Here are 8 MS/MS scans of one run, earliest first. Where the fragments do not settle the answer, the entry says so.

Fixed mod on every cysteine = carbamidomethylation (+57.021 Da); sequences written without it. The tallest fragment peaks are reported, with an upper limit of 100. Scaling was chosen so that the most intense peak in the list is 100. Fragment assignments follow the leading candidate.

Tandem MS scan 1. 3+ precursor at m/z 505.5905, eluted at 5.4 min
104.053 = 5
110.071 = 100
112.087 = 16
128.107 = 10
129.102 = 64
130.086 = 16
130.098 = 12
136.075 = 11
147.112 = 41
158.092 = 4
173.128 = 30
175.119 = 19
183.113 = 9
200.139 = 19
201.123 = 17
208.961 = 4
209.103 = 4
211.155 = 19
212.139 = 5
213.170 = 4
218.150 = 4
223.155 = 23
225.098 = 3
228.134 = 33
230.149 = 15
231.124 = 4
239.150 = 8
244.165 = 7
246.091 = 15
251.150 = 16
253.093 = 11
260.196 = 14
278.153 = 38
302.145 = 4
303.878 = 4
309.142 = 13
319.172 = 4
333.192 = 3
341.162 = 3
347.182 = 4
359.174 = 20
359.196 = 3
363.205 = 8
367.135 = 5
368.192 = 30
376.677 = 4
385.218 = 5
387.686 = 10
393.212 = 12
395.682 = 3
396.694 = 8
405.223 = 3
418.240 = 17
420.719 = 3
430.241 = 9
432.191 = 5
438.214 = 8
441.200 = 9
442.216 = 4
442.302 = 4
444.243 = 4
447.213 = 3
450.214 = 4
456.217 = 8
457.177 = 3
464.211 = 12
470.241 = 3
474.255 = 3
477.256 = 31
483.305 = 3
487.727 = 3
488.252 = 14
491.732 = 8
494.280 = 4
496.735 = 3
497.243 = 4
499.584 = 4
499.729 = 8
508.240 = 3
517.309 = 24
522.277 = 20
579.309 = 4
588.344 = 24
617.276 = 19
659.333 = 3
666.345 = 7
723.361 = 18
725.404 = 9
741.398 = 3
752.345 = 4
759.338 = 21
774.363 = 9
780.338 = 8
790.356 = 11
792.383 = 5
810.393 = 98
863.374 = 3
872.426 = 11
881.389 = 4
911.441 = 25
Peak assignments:
110.071 H immonium
112.087 R-NH3 immonium
158.092 y1-NH3
175.119 y1
239.150 b2-NH3
302.145 y3-NH3
319.172 y3
363.205 y7++
368.192 b3-NH3
385.218 b3
395.682 b6++
418.240 y4
420.719 y8++
464.211 b7++
494.280 a4
497.243 y9++
499.584 precursor-H2O+++
499.729 b8++
517.309 y5
522.277 b4
588.344 y6
725.404 y7
790.356 b6
Peptide call: RVEHH[+15.9949]DHAVVSGR
Probability: 0.65
Competing matches: RVEHHDH[+15.9949]AVVSGR (0.10); another sequence or form (0.25)
The peaks do not settle the modification site.

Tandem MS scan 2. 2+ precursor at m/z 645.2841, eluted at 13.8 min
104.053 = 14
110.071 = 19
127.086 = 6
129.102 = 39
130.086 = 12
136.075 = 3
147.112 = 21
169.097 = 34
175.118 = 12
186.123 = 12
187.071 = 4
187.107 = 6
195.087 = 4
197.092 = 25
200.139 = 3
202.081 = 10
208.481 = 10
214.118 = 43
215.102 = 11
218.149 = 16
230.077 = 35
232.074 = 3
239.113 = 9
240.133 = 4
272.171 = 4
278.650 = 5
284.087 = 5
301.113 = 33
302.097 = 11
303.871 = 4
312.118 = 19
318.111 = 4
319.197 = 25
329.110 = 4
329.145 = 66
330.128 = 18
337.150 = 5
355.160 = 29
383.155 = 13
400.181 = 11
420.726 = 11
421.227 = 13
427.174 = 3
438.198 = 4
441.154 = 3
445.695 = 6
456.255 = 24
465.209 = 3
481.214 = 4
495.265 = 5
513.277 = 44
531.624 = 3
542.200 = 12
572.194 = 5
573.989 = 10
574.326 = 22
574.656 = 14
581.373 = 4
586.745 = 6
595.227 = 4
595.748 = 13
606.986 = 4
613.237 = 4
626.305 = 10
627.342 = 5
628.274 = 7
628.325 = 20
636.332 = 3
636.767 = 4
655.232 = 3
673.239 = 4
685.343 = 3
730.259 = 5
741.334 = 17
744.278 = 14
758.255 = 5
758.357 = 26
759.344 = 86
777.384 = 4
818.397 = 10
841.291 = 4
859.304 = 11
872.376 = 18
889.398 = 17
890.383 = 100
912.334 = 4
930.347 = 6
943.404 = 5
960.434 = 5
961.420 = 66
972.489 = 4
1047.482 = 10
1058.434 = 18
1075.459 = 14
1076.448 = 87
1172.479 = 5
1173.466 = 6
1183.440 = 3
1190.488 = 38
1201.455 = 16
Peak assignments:
104.053 M immonium
110.071 H immonium
129.102 y1-H2O
130.086 y1-NH3
147.112 y1
186.123 a2
187.071 internal DA
195.087 internal GH
197.092 b2-NH3
200.139 y2-H2O
202.081 internal ND-CO
214.118 b2
218.149 y2
230.077 internal ND
239.113 internal HT
301.113 internal NDA
312.118 b3-NH3
318.111 internal DAM
319.197 y3
329.145 b3
383.155 b4-NH3
400.181 b4
427.174 internal MGHT
441.154 internal N[+0.9840]MGH
445.695 y8++
456.255 y4
481.214 y9++
495.265 y5-H2O
513.277 y5
586.745 y11-H2O++
595.748 y11++
626.305 y6-H2O
636.767 precursor-NH3++
741.334 y7-H2O
759.344 y7
872.376 y8-H2O
890.383 y8
943.404 y9-H2O
961.420 y9
1058.434 y10-H2O
1076.448 y10
1172.479 y11-H2O
1173.466 y11-NH3
1190.488 y11
Peptide call: VNDAMN[+0.9840]MGHTAK
Probability: 0.95
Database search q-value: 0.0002; Order not fixed by the main ion series: N6-M7

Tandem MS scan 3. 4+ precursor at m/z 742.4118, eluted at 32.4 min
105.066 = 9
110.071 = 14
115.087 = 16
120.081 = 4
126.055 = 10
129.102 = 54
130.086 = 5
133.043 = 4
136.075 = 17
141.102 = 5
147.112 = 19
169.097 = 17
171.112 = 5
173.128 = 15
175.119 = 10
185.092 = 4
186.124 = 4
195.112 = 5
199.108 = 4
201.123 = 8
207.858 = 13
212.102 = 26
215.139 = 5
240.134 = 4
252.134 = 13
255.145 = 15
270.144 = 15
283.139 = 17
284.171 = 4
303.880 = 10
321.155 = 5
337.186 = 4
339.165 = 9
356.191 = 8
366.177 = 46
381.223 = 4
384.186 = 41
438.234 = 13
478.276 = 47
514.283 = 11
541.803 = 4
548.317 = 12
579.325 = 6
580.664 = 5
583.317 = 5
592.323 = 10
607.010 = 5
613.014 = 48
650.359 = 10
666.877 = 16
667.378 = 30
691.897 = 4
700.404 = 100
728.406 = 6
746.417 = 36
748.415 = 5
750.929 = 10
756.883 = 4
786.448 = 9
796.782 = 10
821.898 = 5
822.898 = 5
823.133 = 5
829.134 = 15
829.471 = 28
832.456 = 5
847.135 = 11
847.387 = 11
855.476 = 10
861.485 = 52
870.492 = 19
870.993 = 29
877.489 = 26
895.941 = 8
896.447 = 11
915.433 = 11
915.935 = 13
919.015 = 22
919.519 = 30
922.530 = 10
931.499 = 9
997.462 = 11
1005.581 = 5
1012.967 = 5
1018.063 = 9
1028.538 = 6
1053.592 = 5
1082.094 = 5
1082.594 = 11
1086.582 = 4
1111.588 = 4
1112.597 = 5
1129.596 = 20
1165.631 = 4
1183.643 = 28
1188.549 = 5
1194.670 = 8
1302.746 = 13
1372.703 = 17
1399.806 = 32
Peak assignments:
110.071 H immonium
129.102 y1-H2O
130.086 y1-NH3
141.102 internal PA-CO
147.112 y1
169.097 internal PA
171.112 internal GL
173.128 internal SL-CO
185.092 internal PS
186.124 internal KG
195.112 internal PP
199.108 internal TP
201.123 internal SL
212.102 b3
240.134 internal PAA
252.134 internal PAT-H2O
255.145 a4
270.144 internal PAT
283.139 b4
284.171 y2
337.186 internal PPAA
356.191 a5
366.177 b5-H2O
381.223 y3
384.186 b5
438.234 internal PPAAT
478.276 y4
548.317 y17+++
579.325 y5
580.664 y18+++
613.014 y19+++
650.359 y6
691.897 y14-NH3++
700.404 y14++
746.417 y7-NH3
750.929 y15++
786.448 y16++
796.782 y25+++
829.134 y26+++
829.471 y26+++ isotope
861.485 y27+++
870.492 y18++
870.993 y18++ isotope
877.489 y9
919.015 y19++
919.519 y19++ isotope
931.499 b11
1005.581 y10
1018.063 y21++
1053.592 y22++
1082.094 y23++
1082.594 y23++ isotope
1111.588 b13-H2O
1112.597 b13-H2O isotope
1129.596 b13
1194.670 y25++
1302.746 y13
1399.806 y14
Peptide call: GGPATPPPKGAPTPPAATPPSLKGGLATPPHK at M+1
Probability: 0.99
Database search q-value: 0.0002; Order not fixed by the main ion series: G1-P3, P8-K9, P12-T13, P20-L22, G24-L26

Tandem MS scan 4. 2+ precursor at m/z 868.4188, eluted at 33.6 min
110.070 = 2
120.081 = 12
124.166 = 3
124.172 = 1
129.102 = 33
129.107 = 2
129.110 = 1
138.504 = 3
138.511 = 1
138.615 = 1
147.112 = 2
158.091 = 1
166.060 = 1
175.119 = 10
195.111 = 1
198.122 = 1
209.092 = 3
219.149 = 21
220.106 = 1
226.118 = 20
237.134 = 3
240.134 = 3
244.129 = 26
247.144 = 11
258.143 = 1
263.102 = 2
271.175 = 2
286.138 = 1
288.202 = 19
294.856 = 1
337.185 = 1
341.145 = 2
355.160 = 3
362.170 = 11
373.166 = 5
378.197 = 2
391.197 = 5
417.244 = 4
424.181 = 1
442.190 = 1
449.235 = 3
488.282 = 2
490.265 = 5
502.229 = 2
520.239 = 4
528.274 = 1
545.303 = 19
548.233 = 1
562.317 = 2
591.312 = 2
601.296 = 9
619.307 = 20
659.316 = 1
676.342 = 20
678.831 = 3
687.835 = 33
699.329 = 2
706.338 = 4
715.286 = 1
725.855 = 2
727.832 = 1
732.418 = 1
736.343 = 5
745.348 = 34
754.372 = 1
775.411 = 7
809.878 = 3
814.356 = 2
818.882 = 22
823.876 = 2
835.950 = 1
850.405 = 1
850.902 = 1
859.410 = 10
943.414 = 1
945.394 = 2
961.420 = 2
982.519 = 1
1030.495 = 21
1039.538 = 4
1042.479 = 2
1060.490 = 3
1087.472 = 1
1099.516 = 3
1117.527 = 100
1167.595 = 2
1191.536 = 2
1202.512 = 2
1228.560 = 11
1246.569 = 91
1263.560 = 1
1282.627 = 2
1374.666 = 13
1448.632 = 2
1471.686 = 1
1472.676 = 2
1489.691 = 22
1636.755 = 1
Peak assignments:
120.081 F immonium
158.091 y1-NH3
175.119 y1
219.149 a2
240.134 internal KE-H2O
244.129 internal DK
247.144 b2
258.143 internal KE
263.102 internal FD
271.175 y2-NH3
288.202 y2
355.160 internal N[-17.0265]GTV
362.170 b3
391.197 internal FDK
417.244 y3
442.190 internal KESN[-17.0265]
488.282 y4
490.265 b4
520.239 internal FDKE
528.274 y5-NH3
545.303 y5
591.312 a5
601.296 b5-H2O
619.307 b5
659.316 y6-NH3
676.342 y6
678.831 y13-H2O++
687.835 y13++
706.338 b6
736.343 y14-H2O++
745.348 y14++
775.411 y7
809.878 y15-H2O++
818.882 y15++
859.410 precursor-H2O++
943.414 b9-H2O
961.420 b9
1030.495 y10
1042.479 b10-H2O
1060.490 b10
1099.516 y11-H2O
1117.527 y11
1191.536 b11
1228.560 y12-H2O
1246.569 y12
1374.666 y13
1448.632 b14
1471.686 y14-H2O
1472.676 y14-NH3
1489.691 y14
1636.755 y15
Peptide call: VFDKESN[-17.0265]GTVMGAELR
Probability: 0.70
Competing matches: another sequence or form (0.30)

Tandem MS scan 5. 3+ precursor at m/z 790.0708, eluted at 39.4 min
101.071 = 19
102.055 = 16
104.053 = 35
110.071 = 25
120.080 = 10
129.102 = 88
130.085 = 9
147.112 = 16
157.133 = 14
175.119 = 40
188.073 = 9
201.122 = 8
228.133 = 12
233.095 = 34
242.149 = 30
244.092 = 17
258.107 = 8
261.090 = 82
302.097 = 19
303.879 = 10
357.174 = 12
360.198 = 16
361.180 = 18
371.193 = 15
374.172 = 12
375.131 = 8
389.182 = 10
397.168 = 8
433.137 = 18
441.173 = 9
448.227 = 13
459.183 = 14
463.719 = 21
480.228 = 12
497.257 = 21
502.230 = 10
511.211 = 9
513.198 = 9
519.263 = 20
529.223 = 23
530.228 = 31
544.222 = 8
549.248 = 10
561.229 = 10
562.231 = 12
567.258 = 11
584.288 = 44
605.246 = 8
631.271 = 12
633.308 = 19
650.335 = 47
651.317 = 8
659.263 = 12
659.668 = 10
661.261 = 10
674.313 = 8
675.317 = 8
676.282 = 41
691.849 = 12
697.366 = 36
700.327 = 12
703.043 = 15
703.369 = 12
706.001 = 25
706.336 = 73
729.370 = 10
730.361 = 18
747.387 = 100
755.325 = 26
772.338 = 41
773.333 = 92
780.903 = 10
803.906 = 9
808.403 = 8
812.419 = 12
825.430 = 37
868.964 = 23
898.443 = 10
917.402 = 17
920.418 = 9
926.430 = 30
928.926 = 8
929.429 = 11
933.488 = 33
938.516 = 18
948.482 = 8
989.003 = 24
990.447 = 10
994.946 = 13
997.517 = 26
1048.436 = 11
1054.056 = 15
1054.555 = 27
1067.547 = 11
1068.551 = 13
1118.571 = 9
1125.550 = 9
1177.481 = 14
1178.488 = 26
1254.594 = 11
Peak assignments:
101.071 Q immonium
102.055 E immonium
104.053 M immonium
110.071 H immonium
175.119 y1
233.095 a2
261.090 b2
302.097 internal DAD
361.180 y3
371.193 internal EIQ
374.172 b3
459.183 y4-NH3
463.719 y8++
502.230 b4
605.246 y5
631.271 b5
659.263 y6-NH3
676.282 y6
691.849 y12++
703.043 y18+++
772.338 y7-NH3
780.903 b13-H2O++
803.906 y14-NH3++
812.419 y14++
868.964 y15++
926.430 y8
933.488 y16++
989.003 y17-NH3++
997.517 y17++
1054.056 y18++
1054.555 y18++ isotope
1118.571 y19++
1125.550 y10
1254.594 y11
Peptide call: MEIQEIQLKEAKHIAEDADR at M+1
Probability: 0.99
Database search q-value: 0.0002; Order not fixed by the main ion series: Q7-L8, A11-K12, H13-I14, E16-D17, A18-D19

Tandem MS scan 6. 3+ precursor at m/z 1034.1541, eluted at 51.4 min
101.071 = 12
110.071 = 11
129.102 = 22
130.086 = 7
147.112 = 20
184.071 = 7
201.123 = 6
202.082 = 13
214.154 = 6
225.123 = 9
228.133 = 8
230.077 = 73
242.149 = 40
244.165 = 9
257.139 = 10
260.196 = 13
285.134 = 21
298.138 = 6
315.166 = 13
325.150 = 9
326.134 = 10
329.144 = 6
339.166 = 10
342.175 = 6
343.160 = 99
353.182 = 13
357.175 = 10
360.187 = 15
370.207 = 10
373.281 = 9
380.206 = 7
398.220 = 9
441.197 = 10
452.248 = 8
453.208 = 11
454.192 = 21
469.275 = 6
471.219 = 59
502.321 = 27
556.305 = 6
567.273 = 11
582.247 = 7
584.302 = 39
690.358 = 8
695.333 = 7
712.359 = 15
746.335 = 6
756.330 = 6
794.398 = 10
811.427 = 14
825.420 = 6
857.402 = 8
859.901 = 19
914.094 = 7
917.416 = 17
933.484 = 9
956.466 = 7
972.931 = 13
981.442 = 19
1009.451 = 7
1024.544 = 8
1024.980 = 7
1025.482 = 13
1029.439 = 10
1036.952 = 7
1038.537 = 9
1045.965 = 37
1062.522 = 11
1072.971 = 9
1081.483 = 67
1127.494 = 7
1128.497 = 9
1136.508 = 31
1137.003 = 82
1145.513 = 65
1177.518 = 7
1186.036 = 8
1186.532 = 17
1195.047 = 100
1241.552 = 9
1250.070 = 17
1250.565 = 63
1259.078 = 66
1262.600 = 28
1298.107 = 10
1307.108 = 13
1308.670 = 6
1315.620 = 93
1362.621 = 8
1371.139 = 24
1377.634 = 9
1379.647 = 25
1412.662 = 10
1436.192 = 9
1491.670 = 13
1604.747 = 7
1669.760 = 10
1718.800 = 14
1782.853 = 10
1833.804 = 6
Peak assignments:
101.071 Q immonium
129.102 y1-H2O
130.086 y1-NH3
147.112 y1
202.082 a2
214.154 internal LQ-CO
228.133 internal QV
230.077 b2
242.149 internal LQ
260.196 y2
315.166 a3
325.150 b3-H2O
326.134 b3-NH3
329.144 internal QAE
342.175 internal NLN
343.160 b3
357.175 internal DLQ
370.207 internal QLQ
373.281 y3
453.208 b4-H2O
454.192 b4-NH3
469.275 internal QLQV
471.219 b4
502.321 y4
556.305 a5
567.273 b5-NH3
584.302 b5
695.333 b6-NH3
712.359 b6
746.335 y12++
794.398 b7-NH3
811.427 b7
859.901 y14++
917.416 y15++
933.484 y7
972.931 y16-NH3++
981.442 y16++
1036.952 y17-H2O++
1045.965 y17++
1062.522 y8
1072.971 y18-NH3++
1081.483 y18++
1136.508 y19-H2O++
1137.003 y19-NH3++
1145.513 y19++
1186.036 y20-H2O++
1186.532 y20-NH3++
1195.047 y20++
1250.070 y21-H2O++
1250.565 y21-NH3++
1259.078 y21++
1262.600 y10
1307.108 y22-NH3++
1315.620 y22++
1371.139 y23-NH3++
1377.634 y11
1379.647 y23++
1436.192 y24++
1491.670 y12
1604.747 y13
1718.800 y14
Peptide call: NDLQLQVQAEQDNLNDAEERCDQ[+0.9840]LIK
Probability: 0.99
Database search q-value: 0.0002; Order not fixed by the main ion series: N1-D2, A17-E18, R20-D22

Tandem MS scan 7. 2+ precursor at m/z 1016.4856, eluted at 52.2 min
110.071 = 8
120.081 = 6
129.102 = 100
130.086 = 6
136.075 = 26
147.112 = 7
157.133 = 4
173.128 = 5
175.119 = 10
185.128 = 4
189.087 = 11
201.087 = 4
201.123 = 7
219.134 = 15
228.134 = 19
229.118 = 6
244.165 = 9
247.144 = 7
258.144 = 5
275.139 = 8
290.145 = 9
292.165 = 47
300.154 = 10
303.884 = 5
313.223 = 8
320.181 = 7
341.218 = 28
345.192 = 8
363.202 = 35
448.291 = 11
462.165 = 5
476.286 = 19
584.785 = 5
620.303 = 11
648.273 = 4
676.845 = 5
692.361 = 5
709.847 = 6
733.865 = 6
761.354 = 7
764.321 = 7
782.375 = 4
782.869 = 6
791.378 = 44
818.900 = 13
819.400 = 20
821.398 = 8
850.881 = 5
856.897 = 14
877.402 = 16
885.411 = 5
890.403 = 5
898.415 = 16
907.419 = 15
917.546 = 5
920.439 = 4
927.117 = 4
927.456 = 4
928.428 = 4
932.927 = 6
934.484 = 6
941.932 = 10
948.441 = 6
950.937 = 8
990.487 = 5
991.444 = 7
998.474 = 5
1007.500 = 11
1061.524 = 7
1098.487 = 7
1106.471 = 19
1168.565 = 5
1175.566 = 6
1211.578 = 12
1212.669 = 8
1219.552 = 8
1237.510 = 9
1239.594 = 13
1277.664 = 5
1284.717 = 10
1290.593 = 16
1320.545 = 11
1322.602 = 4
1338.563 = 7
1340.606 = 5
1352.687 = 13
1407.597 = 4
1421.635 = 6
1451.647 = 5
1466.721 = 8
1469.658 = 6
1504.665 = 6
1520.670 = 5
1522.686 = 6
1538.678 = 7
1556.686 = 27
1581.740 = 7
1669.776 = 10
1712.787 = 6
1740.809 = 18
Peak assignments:
110.071 H immonium
136.075 Y immonium
157.133 internal AI-CO
185.128 internal AI
189.087 internal TS
201.123 y2-H2O
219.134 y2
228.134 internal LN
275.139 b2-NH3
292.165 b2
313.223 internal KAI
320.181 y3
345.192 b3-H2O
363.202 b3
448.291 a4
462.165 internal NDMT
476.286 b4
584.785 b10++
620.303 b11++
676.845 b12++
692.361 b6
733.865 b13++
782.375 b14-H2O++
782.869 b14-NH3++
791.378 b14++
821.398 b7
856.897 b15++
898.415 b16-H2O++
907.419 b16++
934.484 b8
941.932 b17-H2O++
950.937 b17++
1098.487 y10
1168.565 b10
1211.578 y11
1239.594 b11
1322.602 y12-H2O
1340.606 y12
1352.687 b12
1451.647 y13-H2O
1466.721 b13
1469.658 y13
1538.678 y14-H2O
1556.686 y14
1581.740 b14
1669.776 y15
1712.787 b15
1740.809 y16
Peptide call: YKAISEELD[-18.0106]HALNDMTSI
Probability: 0.90
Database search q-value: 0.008; Order not fixed by the main ion series: Y1-K2, D9-H10

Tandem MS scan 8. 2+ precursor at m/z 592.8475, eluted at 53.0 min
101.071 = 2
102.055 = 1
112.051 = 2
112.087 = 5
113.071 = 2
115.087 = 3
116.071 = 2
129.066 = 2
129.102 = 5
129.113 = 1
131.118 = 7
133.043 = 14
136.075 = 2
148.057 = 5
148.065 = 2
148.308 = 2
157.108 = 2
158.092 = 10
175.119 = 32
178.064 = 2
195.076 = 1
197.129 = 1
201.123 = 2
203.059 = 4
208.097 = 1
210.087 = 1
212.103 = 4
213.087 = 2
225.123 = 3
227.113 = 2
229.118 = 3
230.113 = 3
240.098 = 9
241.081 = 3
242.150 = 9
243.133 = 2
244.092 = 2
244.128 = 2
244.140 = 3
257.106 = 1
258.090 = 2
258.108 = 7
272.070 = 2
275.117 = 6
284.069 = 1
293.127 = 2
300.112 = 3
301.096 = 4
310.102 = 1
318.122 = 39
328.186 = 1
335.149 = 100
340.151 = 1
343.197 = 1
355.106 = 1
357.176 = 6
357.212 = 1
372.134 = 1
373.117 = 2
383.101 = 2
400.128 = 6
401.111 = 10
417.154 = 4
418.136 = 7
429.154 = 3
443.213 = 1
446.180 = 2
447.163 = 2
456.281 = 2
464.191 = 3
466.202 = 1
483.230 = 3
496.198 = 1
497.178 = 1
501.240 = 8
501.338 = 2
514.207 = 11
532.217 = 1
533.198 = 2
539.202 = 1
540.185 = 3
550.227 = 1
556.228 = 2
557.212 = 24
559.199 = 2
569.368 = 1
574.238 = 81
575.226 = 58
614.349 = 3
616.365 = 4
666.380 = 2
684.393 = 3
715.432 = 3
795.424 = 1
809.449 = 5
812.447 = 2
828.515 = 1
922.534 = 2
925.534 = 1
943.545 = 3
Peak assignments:
101.071 Q immonium
225.123 b2-NH3
242.150 b2
243.133 y2-NH3
340.151 b3-NH3
357.176 b3
501.338 y4
616.365 y5
715.432 y6
795.424 b7-NH3
812.447 b7
828.515 y7
925.534 b8
943.545 y8
Peptide call: LQDLVDKLQL
Probability: 0.90
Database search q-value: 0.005; Order not fixed by the main ion series: L1-Q2, Q9-L10

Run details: Species sampled: Homo sapiens. Recorded for this sample: material: right atrium biopsy; clinical group: mitral valve regurgitation; fraction: 3. Digested with trypsin. The spectra come from Q Exactive, and fragmentation was by HCD.